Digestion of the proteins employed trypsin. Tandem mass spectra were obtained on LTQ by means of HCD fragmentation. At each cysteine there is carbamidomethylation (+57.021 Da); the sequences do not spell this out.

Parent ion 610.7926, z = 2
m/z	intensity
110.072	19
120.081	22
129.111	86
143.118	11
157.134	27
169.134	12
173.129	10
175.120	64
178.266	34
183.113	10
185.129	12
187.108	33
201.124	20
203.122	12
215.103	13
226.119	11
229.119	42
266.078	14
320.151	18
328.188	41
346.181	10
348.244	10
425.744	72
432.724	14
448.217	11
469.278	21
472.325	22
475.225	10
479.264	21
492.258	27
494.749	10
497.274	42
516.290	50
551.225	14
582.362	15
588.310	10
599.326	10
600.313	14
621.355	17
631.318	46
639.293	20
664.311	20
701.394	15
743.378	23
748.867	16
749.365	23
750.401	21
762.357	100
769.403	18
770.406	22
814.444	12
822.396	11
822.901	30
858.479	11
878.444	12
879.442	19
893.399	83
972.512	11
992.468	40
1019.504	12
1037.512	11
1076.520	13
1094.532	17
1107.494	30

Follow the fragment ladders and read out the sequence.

The precursor m/z of 610.7926 at charge 2+ translates to a neutral mass of 1219.571 Da.

y-ion ladder, read starting at the C-terminus, from H2O plus a proton (19.018):
y1 175.120: +156.102 = R
y 516.290: +341.170 = unidentified residues
y 631.318: +115.028 = D
y 762.357: +131.039 = M
y 893.399: +131.042 = M
y 992.468: +99.069 = V
y 1107.494: +115.026 = D
Gap from the last y ion to MH+: 113.08 = L/I

b ladder, starting at 1.007 for a proton, read from the N-terminus:
b2 229.119: +228.112 = tentatively D + L/I, or E + V, or M + P, order unknown
b3 328.188: +99.069 = V

The steps fix LDVMMD[341.170]R, where a mass stands for residues that they leave open. Read L as L or I.

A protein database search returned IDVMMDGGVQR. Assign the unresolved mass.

The gap of 341.170 is GGVQ, calculated 341.170.
The whole peptide comes to 1219.569 Da, against 1219.571 measured.

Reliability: firm
Labelled peaks:
mz,ion
175.12,y1
201.12,a2
229.12,b2
328.19,b3
516.29,y5
631.32,y6
762.36,y7
893.40,y8
992.47,y9
1107.49,y10